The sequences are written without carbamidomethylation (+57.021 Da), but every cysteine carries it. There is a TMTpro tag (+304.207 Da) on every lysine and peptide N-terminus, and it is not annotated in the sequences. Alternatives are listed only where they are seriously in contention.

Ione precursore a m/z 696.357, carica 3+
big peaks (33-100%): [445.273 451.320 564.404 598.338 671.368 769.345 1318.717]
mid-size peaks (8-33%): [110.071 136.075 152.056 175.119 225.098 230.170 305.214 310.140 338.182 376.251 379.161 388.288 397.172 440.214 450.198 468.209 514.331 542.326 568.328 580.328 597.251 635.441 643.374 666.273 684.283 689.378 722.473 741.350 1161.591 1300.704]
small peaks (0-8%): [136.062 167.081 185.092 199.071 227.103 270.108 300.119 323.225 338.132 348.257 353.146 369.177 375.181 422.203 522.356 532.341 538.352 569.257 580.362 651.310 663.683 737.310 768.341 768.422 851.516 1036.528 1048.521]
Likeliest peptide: AS(ph)PEPPDSAESALK
Assignment confidence: 99%
PTMs: phosphorylation on S2
Matched intensity: 63%
Cleavages seen: 7 of 13
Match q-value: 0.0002
What each peak is:
451.320  y1
769.345  b4
671.368  b4-H3PO4
564.404  y2
445.273  b2-H3PO4
1318.717  y10
635.441  y3
597.251  PPDSAE internal
722.473  y4
305.214  tag ion
397.172  PPDS internal
542.326  b3-H3PO4
310.140  PPD internal
741.350  a4
376.251  b1
468.209  PPDSA internal
1300.704  y10-H2O
300.119  PDS internal
851.516  y5
227.103  PE internal
768.422  b5-H3PO4
348.257  a1

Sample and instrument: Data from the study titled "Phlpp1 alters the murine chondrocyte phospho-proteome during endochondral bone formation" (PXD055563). The sample under study is from Mus musculus. Sample conditions: material: chondrocytes; extract: phosphopeptide enriched (Fe-NTA); fraction: 10. The peptides come from proteins digested with trypsin. Acquisition was done on Orbitrap Fusion Lumos.